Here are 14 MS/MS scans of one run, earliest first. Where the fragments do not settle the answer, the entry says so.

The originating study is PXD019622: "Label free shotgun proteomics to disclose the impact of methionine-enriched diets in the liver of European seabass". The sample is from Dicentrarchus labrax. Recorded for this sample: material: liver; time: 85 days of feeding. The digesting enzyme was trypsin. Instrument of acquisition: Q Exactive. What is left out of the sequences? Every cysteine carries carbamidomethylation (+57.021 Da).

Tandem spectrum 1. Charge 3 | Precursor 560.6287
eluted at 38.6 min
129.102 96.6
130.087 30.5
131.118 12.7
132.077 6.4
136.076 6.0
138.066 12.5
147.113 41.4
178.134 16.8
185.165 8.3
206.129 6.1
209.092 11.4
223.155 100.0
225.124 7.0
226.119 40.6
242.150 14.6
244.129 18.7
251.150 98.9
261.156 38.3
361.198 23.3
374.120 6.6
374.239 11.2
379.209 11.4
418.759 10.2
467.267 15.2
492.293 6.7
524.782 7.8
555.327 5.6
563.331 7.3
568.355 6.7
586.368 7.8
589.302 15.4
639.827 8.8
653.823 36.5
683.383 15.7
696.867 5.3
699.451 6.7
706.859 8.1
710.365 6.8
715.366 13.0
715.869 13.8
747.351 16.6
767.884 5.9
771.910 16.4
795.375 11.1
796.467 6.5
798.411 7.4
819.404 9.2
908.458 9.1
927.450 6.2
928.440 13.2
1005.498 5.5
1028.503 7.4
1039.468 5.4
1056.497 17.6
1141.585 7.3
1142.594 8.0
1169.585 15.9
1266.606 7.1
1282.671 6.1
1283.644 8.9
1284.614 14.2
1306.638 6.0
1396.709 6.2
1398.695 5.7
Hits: not identified

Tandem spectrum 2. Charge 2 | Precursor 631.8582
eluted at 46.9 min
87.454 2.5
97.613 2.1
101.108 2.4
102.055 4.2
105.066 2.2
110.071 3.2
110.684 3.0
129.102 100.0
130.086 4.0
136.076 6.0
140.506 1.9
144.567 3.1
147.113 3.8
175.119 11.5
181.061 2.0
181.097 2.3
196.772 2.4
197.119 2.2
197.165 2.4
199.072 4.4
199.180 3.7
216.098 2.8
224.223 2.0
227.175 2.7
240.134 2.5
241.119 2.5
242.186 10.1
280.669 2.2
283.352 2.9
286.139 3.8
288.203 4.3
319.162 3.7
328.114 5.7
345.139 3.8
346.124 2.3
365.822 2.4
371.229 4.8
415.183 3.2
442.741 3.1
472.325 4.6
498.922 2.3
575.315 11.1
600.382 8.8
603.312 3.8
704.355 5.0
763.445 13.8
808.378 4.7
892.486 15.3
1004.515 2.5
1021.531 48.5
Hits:
1. LKEEYQALIR	secure, 99%
Modifications: none | Calculated monoisotopic mass: 1261.7030 Da | Matched intensity: 41% | Backbone bonds with an ion: 8 of 9 | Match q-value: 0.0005 | Protein match: Ubiquitin-fold modifier-conjugating enzyme 1 (ufc1, A0A8P4K7S6) | Position in protein: 32-41 | Residues the ladder does not order: A7-L8
Marked peaks: 101.108: imm K, 102.055: imm E, 136.076: imm Y, 175.119: y1, 242.186: b2, 288.203: y2, 371.229: b3, 472.325: y4, 575.315: y9(2+), 600.382: y5, 763.445: y6, 892.486: y7, 1021.531: y8
Probably co-isolated: ESEVLTGNLGDK [z=2] - 147.113: y1, 319.162: y3, 346.124: b3, 603.312: y6, 704.355: y7

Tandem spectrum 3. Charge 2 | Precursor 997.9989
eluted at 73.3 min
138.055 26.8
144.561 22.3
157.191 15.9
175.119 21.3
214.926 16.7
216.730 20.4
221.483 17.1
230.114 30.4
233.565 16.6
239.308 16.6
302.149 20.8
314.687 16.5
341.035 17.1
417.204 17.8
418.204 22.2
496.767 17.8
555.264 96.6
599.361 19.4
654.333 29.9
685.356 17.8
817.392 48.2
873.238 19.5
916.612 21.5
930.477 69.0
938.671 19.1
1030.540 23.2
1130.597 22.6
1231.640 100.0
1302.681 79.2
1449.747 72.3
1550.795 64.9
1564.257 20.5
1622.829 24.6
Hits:
1. GSTQATFATTVLYVHNER	secure, 99%
Modifications: none | Calculated monoisotopic mass: 1993.9858 Da | Matched intensity: 62% | Backbone bonds with an ion: 11 of 17 | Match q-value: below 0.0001 | Residues the ladder does not order: G1-A5, T10-V11, N16-E17
Marked peaks: 175.119: y1, 230.114: internal-TQ, 418.204: y3, 555.264: y4, 654.333: y5, 817.392: y6, 930.477: y7, 1130.597: y9, 1231.640: y10, 1302.681: y11, 1449.747: y12, 1550.795: y13

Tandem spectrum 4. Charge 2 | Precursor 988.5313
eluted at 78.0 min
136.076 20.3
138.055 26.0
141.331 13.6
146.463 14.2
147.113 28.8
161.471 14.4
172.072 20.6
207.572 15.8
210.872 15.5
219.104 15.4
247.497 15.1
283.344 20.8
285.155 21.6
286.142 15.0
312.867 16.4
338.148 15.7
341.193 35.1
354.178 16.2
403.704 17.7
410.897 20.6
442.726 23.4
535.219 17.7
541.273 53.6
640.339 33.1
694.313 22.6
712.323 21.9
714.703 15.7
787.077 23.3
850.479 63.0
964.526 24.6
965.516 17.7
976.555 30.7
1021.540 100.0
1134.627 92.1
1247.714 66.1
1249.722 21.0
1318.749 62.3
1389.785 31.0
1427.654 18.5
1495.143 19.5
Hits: unknown

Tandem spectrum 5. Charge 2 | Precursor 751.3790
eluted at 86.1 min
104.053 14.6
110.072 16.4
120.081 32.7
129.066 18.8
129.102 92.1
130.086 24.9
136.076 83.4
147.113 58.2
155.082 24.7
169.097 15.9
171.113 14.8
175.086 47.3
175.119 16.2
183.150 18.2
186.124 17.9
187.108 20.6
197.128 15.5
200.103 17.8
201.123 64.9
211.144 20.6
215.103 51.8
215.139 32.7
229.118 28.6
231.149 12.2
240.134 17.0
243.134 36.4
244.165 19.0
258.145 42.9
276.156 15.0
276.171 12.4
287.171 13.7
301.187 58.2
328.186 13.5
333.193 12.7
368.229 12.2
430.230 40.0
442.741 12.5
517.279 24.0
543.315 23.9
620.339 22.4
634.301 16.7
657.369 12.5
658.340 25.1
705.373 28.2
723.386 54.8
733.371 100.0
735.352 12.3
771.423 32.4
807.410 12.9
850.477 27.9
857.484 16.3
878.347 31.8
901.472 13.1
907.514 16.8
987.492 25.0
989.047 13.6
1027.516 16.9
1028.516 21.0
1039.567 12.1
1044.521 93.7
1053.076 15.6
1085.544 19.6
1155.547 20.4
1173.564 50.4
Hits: none found

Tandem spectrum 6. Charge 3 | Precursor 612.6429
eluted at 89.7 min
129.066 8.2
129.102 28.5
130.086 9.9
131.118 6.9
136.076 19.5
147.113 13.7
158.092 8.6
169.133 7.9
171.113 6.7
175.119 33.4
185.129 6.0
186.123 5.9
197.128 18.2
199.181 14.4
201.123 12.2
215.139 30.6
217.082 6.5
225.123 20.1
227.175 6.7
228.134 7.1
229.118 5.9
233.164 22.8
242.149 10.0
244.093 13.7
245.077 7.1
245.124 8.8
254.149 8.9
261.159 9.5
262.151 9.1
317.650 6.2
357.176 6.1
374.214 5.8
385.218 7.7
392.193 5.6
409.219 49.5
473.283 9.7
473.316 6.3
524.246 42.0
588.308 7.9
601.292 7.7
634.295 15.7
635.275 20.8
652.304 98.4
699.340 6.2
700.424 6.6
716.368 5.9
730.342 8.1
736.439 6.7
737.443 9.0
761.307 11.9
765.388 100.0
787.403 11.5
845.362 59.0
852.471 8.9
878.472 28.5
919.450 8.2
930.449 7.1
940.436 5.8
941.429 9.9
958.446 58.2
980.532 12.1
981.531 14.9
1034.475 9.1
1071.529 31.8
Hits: no peptide assigned

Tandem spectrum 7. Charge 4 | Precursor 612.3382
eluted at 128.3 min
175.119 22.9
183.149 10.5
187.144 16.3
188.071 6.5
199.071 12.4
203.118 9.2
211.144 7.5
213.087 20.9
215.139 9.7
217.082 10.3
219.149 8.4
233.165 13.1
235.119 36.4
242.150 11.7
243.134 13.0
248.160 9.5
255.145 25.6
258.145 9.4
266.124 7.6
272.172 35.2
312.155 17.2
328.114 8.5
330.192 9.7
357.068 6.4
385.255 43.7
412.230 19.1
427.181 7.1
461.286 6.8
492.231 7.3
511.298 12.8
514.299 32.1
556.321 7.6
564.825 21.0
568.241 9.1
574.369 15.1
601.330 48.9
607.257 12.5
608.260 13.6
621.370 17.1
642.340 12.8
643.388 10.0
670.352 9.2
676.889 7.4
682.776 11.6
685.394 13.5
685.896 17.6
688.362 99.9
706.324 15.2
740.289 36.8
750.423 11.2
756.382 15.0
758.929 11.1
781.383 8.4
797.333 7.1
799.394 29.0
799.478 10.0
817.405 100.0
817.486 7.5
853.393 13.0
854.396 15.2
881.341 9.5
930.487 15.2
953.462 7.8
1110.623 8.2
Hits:
1. HPILLKDPDVLQFLESSELPR	secure, 99%
Modifications: none | Calculated monoisotopic mass: 2445.3268 Da | Matched intensity: 70% | Backbone bonds with an ion: 15 of 20 | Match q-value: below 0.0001 | Protein match: Sorting nexin-2 (snx2, A0A8C4H7C0) | Position in protein: 256-276 | Residues the ladder does not order: H1-P2, K6-D7, P8-V10
Marked peaks: 175.119: y1, 183.149: internal-PI-CO, 199.071: internal-ES-H2O, 211.144: internal-PI, 213.087: internal-DP, 215.139: internal-LE-CO, 217.082: internal-ES, 235.119: b2, 242.150: internal-LQ, 243.134: internal-LE, 255.145: y2-NH3, 272.172: y2, 312.155: internal-PDV, 328.114: internal-DPD, 330.192: b3-H2O, 385.255: y3, 427.181: internal-DPDV, 461.286: b4, 514.299: y4, 564.825: b10(2+), 574.369: b5, 601.330: y5, 621.370: b11(2+), 670.352: y6-H2O, 685.394: b12(2+), 685.896: b12(2+) isotope, 688.362: y6, 750.423: b13-NH3(2+), 758.929: b13(2+), 799.394: y7-H2O, 799.478: b7-H2O, 817.405: y7, 817.486: b7, 930.487: y8, 1110.623: b10-H2O
Probably co-isolated: FMQDPMEVFVDDETK [z=3] - 248.160: y2, 492.231: y4, 607.257: y5, 706.324: y6, 853.393: y7

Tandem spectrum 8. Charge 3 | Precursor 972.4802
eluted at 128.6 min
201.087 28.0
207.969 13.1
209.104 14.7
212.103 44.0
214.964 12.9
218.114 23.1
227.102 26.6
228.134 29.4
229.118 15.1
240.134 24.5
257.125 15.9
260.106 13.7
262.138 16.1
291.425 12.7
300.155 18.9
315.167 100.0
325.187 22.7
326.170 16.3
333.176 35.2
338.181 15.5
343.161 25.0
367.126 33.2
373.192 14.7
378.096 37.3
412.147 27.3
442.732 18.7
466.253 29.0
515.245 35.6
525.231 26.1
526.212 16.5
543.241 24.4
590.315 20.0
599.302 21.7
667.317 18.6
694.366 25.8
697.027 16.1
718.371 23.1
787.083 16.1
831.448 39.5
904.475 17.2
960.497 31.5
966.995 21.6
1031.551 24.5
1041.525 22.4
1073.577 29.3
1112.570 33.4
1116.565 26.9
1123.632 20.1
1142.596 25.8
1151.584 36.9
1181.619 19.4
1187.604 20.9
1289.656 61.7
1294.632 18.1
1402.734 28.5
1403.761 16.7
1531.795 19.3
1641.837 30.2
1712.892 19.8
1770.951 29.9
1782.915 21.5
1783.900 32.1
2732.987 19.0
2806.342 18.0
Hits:
1. EADNIAAMAELQQQISELEIQKEEGK	probable, 90%
Modifications: none | Calculated monoisotopic mass: 2914.4230 Da | Matched intensity: 40% | Backbone bonds with an ion: 11 of 25 | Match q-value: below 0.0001 | Protein match: Ecotropic viral integration site 5 (evi5b, A0A8C4GFT8) | Position in protein: 689-714 | Residues the ladder does not order: E1-A2, D3-I5, A7-Q14, S16-E17, K22-E23, E24-K26
Marked peaks: 201.087: b2, 315.167: y3-H2O, 333.176: y3, 343.161: internal-DNI, 412.147: b4-H2O, 515.245: a5, 525.231: b5-H2O, 526.212: b5-NH3, 543.241: b5, 590.315: y5, 718.371: y6, 831.448: y7, 960.497: y8, 1041.525: y18-H2O(2+), 1073.577: y9, 1151.584: y20(2+), 1289.656: y11, 1402.734: y12, 1641.837: y14-NH3

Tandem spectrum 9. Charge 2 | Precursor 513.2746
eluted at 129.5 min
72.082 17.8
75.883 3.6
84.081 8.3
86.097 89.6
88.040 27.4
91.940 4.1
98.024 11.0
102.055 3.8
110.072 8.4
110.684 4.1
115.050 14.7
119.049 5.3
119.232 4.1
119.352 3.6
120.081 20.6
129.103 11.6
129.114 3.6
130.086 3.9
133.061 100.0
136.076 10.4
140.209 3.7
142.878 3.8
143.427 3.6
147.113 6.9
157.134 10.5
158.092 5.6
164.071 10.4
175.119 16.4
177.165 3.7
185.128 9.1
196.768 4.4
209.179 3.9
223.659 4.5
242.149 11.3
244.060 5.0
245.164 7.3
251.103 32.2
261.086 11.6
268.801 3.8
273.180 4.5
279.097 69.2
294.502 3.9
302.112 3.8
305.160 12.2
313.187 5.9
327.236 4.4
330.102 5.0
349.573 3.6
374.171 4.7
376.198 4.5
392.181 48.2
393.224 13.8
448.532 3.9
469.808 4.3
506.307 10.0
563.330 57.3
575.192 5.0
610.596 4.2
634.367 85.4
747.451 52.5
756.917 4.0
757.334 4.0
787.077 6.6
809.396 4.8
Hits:
1. YDLPKSFR	probable, 85%
Modifications: none | Calculated monoisotopic mass: 1024.5342 Da | Matched intensity: 54% | Backbone bonds with an ion: 3 of 7 | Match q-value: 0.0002 | Protein match: BOS complex subunit TMEM147 (tmem147, A0A8P4KFQ6) | Position in protein: 161-168 | Residues the ladder does not order: Y1-D2, P4-F7
Marked peaks: 84.081: imm K-NH3, 86.097: imm L/I, 88.040: imm D, 120.081: imm F, 129.114: imm R, 136.076: imm Y, 158.092: y1-NH3, 175.119: y1, 251.103: a2, 261.086: b2-H2O, 279.097: b2, 305.160: y2-NH3, 313.187: internal-PKS, 374.171: b3-H2O, 392.181: b3, 634.367: y5, 747.451: y6

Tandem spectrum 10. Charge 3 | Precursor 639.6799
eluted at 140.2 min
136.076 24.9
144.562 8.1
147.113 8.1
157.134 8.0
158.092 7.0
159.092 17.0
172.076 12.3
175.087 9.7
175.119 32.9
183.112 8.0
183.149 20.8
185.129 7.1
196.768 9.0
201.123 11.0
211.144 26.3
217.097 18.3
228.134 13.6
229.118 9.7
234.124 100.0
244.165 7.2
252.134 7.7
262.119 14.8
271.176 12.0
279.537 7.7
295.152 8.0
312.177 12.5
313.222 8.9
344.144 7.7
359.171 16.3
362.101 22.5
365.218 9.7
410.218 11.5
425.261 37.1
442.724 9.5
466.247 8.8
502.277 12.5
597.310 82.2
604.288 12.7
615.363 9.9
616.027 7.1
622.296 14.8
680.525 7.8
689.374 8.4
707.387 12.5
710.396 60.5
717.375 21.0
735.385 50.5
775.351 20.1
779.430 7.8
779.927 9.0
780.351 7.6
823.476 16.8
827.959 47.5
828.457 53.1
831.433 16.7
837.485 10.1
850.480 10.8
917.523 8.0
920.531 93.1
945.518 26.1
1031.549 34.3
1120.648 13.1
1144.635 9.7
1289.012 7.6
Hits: no peptide assigned

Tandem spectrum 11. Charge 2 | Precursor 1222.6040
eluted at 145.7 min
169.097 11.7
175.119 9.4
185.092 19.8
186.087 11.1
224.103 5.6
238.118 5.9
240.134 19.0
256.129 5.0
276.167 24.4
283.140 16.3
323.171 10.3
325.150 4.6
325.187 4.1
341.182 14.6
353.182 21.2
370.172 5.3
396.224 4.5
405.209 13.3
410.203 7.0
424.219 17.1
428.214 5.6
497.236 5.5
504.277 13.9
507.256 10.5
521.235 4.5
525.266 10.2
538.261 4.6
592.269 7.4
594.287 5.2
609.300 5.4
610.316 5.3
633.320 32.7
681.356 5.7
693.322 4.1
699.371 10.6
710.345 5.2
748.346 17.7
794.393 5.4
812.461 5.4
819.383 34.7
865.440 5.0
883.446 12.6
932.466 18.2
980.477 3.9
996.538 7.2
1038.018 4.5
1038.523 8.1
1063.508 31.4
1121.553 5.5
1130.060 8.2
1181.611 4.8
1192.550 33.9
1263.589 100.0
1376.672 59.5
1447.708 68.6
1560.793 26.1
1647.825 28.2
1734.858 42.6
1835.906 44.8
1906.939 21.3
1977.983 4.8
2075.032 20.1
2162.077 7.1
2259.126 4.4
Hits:
1. NAPSPAATSSLAIAEMIADEVETR	secure, 99%
Modifications: none | Calculated monoisotopic mass: 2443.1901 Da | Matched intensity: 88% | Backbone bonds with an ion: 22 of 23 | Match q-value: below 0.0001 | Protein match: L-2-hydroxyglutarate dehydrogenase, mitochondrial (l2hgdh, A0A8C4IQ18) | Position in protein: 450-473 | Residues the ladder does not order: N1-A2
Marked peaks: 169.097: internal-AP, 175.119: y1, 185.092: internal-PS, 186.087: b2, 238.118: internal-APS-H2O, 240.134: internal-PAA, 256.129: internal-APS, 276.167: y2, 283.140: b3, 341.182: internal-PAAT, 353.182: internal-APSP, 370.172: b4, 405.209: y3, 424.219: internal-PSPAA, 428.214: internal-PAATS, 504.277: y4, 521.235: b6-NH3, 525.266: internal-PSPAAT, 538.261: b6, 592.269: b7-NH3, 609.300: b7, 633.320: y5, 693.322: b8-NH3, 710.345: b8, 748.346: y6, 819.383: y7, 932.466: y8, 1038.018: y20(2+), 1038.523: y20(2+) isotope, 1063.508: y9, 1121.553: y22-NH3(2+), 1130.060: y22(2+), 1181.611: b13, 1192.550: y10, 1263.589: y11, 1376.672: y12, 1447.708: y13, 1560.793: y14, 1647.825: y15, 1734.858: y16, 1835.906: y17, 1906.939: y18, 1977.983: y19, 2075.032: y20, 2162.077: y21, 2259.126: y22

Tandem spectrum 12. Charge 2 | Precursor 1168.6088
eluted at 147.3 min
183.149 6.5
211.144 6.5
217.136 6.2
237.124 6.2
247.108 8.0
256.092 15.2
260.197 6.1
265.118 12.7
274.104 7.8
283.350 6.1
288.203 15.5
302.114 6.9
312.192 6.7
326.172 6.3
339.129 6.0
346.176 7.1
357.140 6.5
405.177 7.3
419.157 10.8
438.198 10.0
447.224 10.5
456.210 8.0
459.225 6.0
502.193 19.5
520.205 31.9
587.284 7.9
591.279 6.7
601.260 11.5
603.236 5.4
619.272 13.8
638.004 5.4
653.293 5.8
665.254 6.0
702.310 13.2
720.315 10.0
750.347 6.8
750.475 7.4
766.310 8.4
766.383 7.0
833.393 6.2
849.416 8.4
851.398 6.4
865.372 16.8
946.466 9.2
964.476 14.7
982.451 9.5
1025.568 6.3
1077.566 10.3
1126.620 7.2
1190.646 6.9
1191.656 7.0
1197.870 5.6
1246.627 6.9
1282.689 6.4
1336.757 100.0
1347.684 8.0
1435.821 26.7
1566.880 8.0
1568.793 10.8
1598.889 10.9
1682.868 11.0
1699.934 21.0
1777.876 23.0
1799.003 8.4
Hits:
1. DGTYTVTYVPLTSGMYTLLLK	secure, 99%
Modifications: none | Calculated monoisotopic mass: 2335.2021 Da | Matched intensity: 49% | Backbone bonds with an ion: 10 of 20 | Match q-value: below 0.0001 | Residues the ladder does not order: D1-T3, Y4-T5, P10-L11, S13-M15, Y16-L19, L20-K21
Marked peaks: 183.149: internal-PL-CO, 211.144: internal-PL, 237.124: internal-TY-CO, 247.108: internal-TY-H2O, 256.092: b3-H2O, 260.197: y2, 265.118: internal-TY, 274.104: b3, 312.192: internal-PLT, 419.157: b4-H2O, 520.205: b5-H2O, 587.284: internal-PLTSGM, 619.272: b6-H2O, 720.315: b7-H2O, 750.475: y6, 982.451: b9-H2O, 1025.568: y9, 1126.620: y10, 1336.757: y12, 1435.821: y13, 1598.889: y14, 1699.934: y15, 1799.003: y16

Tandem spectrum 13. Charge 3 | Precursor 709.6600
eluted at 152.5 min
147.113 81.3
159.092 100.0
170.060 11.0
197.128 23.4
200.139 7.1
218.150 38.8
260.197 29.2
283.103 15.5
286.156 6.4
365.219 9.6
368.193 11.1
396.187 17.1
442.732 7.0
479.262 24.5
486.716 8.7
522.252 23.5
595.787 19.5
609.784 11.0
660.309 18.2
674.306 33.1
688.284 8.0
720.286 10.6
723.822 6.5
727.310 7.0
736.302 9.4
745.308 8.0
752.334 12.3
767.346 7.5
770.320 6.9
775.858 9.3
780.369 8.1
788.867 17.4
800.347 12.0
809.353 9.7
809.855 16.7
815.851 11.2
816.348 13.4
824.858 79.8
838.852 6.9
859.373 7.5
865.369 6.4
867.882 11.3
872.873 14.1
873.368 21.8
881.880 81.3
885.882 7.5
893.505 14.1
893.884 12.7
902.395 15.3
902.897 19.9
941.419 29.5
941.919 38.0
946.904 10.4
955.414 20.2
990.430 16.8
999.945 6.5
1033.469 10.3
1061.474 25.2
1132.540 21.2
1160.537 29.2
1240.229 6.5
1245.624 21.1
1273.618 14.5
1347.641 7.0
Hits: none found

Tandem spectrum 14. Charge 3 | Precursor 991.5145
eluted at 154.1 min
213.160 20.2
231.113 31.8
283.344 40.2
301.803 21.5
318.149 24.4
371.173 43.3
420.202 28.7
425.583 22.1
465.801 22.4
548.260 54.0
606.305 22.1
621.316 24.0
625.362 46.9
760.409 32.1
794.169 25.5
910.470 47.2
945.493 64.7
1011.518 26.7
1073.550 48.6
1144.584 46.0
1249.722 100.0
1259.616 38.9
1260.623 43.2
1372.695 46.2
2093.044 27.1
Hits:
1. CPLPSELLTFTELVLDAQGQLVQMNR	probable, 90%
Modifications: only the fixed ones | Calculated monoisotopic mass: 2971.5147 Da | Matched intensity: 48% | Backbone bonds with an ion: 10 of 25 | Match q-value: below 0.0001 | Protein match: acetyl-CoA carboxylase (acaca, A0A8C4HG19) | Position in protein: 1707-1732 | Residues the ladder does not order: C1-L3, P4-L8, F10-V14, L15-D16, G19-Q20, L21-V22, M24-R26
Marked peaks: 213.160: internal-LV, 371.173: b3, 420.202: y3, 548.260: y4, 760.409: y6, 910.470: b8, 945.493: y8, 1011.518: b9, 1073.550: y9, 1144.584: y10, 1372.695: y12